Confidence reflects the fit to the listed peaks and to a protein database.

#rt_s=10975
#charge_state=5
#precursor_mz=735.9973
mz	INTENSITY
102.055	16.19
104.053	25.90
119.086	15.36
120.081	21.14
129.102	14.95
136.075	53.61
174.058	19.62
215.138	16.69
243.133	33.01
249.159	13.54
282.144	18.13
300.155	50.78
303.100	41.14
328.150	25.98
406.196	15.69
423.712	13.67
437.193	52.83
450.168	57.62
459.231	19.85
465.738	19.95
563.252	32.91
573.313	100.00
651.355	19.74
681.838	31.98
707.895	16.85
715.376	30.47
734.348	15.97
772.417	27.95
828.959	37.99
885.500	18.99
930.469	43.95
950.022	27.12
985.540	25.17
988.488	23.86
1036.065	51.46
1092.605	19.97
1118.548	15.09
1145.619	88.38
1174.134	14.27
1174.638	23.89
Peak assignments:
y12++	651.355
y13++ +L	707.895
y14++ +E	772.417
y15++ +L	828.959
y16++ +I	885.500
y17++ +E	950.022
y18++ +A	985.540
y19++ +T	1036.065
y20++ +L	1092.605
y21++ +Y	1174.134
b8	715.376
b11 +MAA	988.488
a2	129.102
LEY internal	406.196
imm(E)	102.055
imm(M)	104.053
imm(Y)	136.075
y21++ isotope	1174.638
Interpretation: VGAGAPVYMAAVLEYLTAEILELAGNAARDNKKTR (good, 90%)
PTMs: none; Mass error: +1.3 ppm; Measured neutral mass: 3674.950 Da; Order not fixed by the main ion series: V1-Y8, M9-A11, V12-E14, A24-R35

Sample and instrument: Sampled organism(s): Homo sapiens. Sample details: method: strong cation exchange fractionation; extract: strong cation exchange peptide fraction; fraction: SCX fraction 5. Protease used: trypsin. Fragment ions were generated by HCD.